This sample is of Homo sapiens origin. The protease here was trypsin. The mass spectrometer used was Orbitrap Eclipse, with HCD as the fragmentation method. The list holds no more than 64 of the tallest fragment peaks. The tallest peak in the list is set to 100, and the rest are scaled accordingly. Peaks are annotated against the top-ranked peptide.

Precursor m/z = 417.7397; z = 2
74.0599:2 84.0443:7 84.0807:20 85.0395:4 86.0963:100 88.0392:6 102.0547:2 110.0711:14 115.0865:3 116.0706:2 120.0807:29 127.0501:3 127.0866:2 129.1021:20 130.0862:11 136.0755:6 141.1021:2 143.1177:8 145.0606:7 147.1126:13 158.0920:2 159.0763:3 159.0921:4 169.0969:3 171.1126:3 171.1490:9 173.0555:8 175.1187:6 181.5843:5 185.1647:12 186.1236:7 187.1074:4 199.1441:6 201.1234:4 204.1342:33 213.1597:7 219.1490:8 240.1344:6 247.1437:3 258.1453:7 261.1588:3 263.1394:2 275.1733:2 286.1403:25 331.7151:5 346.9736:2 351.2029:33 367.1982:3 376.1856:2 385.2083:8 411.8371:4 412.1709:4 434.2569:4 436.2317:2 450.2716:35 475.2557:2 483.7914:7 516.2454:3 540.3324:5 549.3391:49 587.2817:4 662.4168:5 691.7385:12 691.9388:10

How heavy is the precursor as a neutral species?
From (m/z − 1.00728) × 2 we get 833.465 Da.

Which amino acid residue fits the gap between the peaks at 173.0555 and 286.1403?
A residue mass of 113.0841, that of leucine or isoleucine (L/I), matches the observed gap of 113.0848.

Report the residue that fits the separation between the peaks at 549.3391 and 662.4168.
The two peaks differ by 113.0777; this matches leucine or isoleucine (L/I), residue mass 113.0841.

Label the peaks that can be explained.
y1 147.1126
y2 204.1342
y3 351.2029
y4 450.2716
y5 549.3391
y5(2+) 275.1733
y6 662.4168
y6(2+) 331.7151
b2 173.0555
b3 286.1403
b4 385.2083
y1-H2O 129.1021
y1-NH3 130.0862
y2-H2O 186.1236
y2-NH3 187.1074
b4-H2O 367.1982
a1 88.0392
a2 145.0606
a3 258.1453
int(GL-CO) 143.1177
int(GL) 171.1126
int(VV-CO) 171.1490
int(LV-CO) 185.1647
int(VV) 199.1441
int(LV) 213.1597
int(VF-CO) 219.1490
int(VF) 247.1437
K-NH3 immonium 84.0807
L/I immonium 86.0963
F immonium 120.0807

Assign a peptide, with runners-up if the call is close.
- DGLVVFGK [99%]

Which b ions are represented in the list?
b2, b3 and b4.

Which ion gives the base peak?
m/z 86.0963: L/I immonium, the immonium ion of leucine or isoleucine.

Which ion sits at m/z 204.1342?
m/z 204.1342 is y2: the last 2 residues (GK), charge 1+.

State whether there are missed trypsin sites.
Count: 0.